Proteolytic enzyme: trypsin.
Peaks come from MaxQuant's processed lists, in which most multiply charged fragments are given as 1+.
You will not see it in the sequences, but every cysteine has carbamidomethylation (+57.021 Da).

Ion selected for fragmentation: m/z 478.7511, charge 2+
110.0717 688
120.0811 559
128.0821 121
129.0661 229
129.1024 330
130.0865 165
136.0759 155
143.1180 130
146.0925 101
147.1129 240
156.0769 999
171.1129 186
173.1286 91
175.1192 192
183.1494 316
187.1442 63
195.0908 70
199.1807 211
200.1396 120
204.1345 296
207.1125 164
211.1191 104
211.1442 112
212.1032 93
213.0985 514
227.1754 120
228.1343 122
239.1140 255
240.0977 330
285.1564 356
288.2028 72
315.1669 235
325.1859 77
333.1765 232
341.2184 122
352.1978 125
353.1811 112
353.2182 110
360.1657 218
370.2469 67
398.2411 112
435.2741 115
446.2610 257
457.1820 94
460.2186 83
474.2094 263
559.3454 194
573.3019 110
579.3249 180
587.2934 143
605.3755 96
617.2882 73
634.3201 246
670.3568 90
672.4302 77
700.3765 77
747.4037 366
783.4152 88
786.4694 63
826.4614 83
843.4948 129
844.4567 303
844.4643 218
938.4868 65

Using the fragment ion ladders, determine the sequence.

The precursor sits at m/z 478.7511 with charge 2+, so the neutral mass is 955.488 Da.

y fragments, read from the C-terminus, starting with one water and one proton (19.018):
y1 156.0769: +137.0591 = H
y2 213.0985: +57.0216 = G
y3 360.1657: +147.0672 = F
y4 474.2094: +114.0437 = N
y5 587.2934: +113.0840 = L/I
y6 700.3765: +113.0831 = L/I
From the final y ion to the full peptide (MH+): 256.12 = possibly Q + Q

Reading, N- to C-terminus: <gap 256.12>LLNFGH (unresolved stretches are given as masses). Each L may be isoleucine.

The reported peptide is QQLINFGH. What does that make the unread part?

256.12 = QQ (calculated 256.117)
The peptide's calculated mass is 955.488 Da.

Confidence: firm, 99%
Interpreted peaks: 156.0769 is y1 +H, 213.0985 is y2 +G, 360.1657 is y3 +F, 474.2094 is y4 +N, 587.2934 is y5 +I, 700.3765 is y6 +L, 457.1820 is y4-17, 239.1140 is b2-18, 240.0977 is b2-17, 352.1978 is b3-18, 353.1811 is b3-17, 579.3249 is b5-18, 783.4152 is b7-18, 341.2184 is internal-LIN, 110.0717 is imm H, 120.0811 is imm F